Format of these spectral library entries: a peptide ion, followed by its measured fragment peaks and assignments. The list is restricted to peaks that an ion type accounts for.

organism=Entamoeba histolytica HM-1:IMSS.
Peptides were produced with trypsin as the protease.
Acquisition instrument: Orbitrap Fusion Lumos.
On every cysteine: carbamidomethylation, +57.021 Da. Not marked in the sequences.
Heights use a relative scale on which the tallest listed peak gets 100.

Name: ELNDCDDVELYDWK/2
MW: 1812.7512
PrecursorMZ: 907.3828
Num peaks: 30
159.092 25 imm(W)
202.082 9 int(ND-CO)
215.139 100 a(2)+
225.124 28 b(2)-H2O+
228.134 8 int(LN)
230.077 27 int(ND)
243.134 26 b(2)+
276.065 11 int(DC)
316.166 11 y(2)-NH3+
333.192 100 y(2)+
339.166 30 b(3)-H2O+
357.177 8 b(3)+
390.109 8 int(NDC)
391.092 21 int(DCD)
392.180 8 int(LYD)
448.219 58 y(3)+
454.194 33 b(4)-H2O+
459.172 8 int(DDVE)
506.118 12 int(DCDD)
611.282 59 y(4)+
724.366 47 y(5)+
835.400 10 y(6)-H2O+
844.280 8 b(7)-H2O+
853.408 49 y(6)+
952.477 24 y(7)+
1067.502 26 y(8)+
1182.531 32 y(9)+
1342.561 25 y(10)+
1457.589 21 y(11)+
1571.631 16 y(12)+
Conf.: confident

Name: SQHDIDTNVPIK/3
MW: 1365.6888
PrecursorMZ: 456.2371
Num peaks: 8
147.113 76 y(1)+
216.098 17 b(2)+
260.197 18 y(2)+
357.250 100 y(3)+
468.184 48 b(4)+
581.267 25 b(5)+
696.295 28 b(6)+
911.384 16 b(8)+
Conf.: confident